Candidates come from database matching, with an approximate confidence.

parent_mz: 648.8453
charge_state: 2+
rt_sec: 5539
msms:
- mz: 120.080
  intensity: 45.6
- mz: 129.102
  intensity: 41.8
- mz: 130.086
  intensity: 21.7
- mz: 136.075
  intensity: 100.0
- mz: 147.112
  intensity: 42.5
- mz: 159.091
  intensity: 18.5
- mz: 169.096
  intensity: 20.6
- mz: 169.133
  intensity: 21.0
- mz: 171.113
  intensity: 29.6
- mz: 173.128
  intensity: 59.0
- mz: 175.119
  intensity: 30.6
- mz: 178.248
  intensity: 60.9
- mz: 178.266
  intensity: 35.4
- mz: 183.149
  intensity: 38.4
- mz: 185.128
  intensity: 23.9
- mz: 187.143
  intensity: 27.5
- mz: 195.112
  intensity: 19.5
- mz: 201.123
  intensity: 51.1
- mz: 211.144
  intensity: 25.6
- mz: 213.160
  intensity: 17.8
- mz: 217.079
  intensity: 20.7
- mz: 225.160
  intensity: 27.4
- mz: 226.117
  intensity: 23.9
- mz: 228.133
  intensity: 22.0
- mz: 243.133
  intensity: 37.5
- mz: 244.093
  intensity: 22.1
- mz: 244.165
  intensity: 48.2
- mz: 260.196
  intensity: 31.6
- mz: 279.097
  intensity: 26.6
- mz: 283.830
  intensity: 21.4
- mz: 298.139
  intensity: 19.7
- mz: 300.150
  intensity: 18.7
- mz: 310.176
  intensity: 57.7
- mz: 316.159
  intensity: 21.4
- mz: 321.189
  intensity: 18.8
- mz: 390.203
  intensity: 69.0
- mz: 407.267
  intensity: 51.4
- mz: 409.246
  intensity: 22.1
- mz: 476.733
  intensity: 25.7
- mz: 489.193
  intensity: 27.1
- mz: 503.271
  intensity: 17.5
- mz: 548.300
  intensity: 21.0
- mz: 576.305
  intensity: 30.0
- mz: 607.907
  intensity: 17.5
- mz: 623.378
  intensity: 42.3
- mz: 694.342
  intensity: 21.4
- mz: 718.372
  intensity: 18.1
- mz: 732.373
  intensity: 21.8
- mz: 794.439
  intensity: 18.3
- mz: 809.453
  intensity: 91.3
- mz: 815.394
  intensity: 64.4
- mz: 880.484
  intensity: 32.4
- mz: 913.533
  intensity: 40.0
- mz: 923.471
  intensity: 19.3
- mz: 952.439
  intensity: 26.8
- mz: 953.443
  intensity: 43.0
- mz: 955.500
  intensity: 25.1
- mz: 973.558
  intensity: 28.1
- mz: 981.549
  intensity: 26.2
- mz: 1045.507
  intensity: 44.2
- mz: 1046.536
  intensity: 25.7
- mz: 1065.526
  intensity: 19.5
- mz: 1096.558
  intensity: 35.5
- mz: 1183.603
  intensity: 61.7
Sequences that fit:
1. LSDTAWTIVYK (confidence 0.99)
Monoisotopic mass: 1295.6762 Da | Precursor error: -0.1 ppm | Explained intensity: 34% | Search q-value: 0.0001
Peak assignments: y1-H2O at 129.102, y1-NH3 at 130.086, immonium Y at 136.075, y1 at 147.112, immonium W at 159.091, a2 at 173.128, b2 at 201.123, b3-H2O at 298.139, y2 at 310.176, y3 at 409.246, y5 at 623.378, y6 at 809.453, y7 at 880.484, y8 at 981.549, y9 at 1096.558, y10 at 1183.603

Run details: The sample: organism: Saccharomyces cerevisiae. Protease for the digest: trypsin. Fragmentation by HCD.